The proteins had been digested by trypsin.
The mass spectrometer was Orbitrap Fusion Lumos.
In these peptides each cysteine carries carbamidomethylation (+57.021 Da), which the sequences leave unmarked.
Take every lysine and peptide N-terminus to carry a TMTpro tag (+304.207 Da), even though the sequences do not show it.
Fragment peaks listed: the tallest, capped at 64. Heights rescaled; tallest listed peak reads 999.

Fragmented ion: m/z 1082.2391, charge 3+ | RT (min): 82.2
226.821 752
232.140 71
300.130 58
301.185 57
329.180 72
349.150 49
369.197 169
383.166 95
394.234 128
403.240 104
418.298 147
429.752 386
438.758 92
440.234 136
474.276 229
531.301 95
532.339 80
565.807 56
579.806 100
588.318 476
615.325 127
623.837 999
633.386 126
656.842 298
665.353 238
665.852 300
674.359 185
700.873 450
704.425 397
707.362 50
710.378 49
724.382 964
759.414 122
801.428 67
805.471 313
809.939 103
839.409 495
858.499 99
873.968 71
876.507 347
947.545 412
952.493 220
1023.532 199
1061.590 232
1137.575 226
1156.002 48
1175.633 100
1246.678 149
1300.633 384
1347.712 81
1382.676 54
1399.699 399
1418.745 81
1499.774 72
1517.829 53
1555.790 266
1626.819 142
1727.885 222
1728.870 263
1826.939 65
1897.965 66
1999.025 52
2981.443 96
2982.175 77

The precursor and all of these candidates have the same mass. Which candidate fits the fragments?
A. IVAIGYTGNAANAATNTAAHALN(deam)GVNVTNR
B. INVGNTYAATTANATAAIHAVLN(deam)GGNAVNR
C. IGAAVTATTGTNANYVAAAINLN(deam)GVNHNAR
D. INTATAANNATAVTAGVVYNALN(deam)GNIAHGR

Chosen: D (INTATAANNATAVTAGVVYNALN(deam)GNIAHGR).

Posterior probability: 99%
Identified fragments: {"y2": 232.140, "internal-ANN": 300.130, "internal-VTAG": 329.180, "internal-YNA": 349.150, "y3": 369.197, "b1": 418.298, "y4": 440.234, "b2": 532.339, "b3": 633.386, "b4": 704.425, "y7-NH3": 707.362, "y7": 724.382, "b5": 805.471, "y8": 839.409, "b6-H2O": 858.499, "b6": 876.507, "b7": 947.545, "y9": 952.493, "y10": 1023.532, "b8": 1061.590, "y11": 1137.575, "b9": 1175.633, "b10": 1246.678, "y12": 1300.633, "b11": 1347.712, "y13-NH3": 1382.676, "y13": 1399.699, "b12": 1418.745, "b13": 1517.829, "y15": 1555.790, "y16": 1626.819, "y17": 1727.885, "y18": 1826.939, "y19": 1897.965, "y20": 1999.025}